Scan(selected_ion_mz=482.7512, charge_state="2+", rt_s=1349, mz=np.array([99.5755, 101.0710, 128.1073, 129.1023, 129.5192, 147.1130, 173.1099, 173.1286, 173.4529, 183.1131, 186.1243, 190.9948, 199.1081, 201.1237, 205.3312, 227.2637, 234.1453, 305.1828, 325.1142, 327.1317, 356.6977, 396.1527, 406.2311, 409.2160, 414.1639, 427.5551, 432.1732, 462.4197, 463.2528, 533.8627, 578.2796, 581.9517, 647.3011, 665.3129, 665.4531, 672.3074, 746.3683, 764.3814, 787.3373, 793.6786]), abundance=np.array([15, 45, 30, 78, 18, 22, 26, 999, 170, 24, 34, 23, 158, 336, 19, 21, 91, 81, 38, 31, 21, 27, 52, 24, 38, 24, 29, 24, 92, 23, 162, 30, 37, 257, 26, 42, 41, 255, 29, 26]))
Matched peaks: 129.1023 [y1-H2O]; 147.1130 [y1]; 173.1286 [a2]; 183.1131 [b2-H2O]; 201.1237 [b2]; 234.1453 [y2]; 305.1828 [y3]; 406.2311 [y4]; 463.2528 [y5]; 578.2796 [y6]; 647.3011 [y7-H2O]; 665.3129 [y7]; 746.3683 [y8-H2O]; 764.3814 [y8]
Match: TVVSN(+0.98)GTASK (confidence 99%)
Modifications: deamidation on N5
Elemental formula: C39H69N11O17
Calculated monoisotopic mass: 963.4873 Da
Share of listed intensity explained: 72%
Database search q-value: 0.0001
Neutral mass: 963.488 Da
Stretches of unproven order: T1-V2

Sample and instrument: Source species: Fusobacterium nucleatum subsp. nucleatum ATCC 23726. The sample: strain: ATCC 23726; material: cells; genome: NZ_CP028109.1. The protease here was trypsin. Spectra were recorded on Orbitrap Fusion using HCD fragmentation.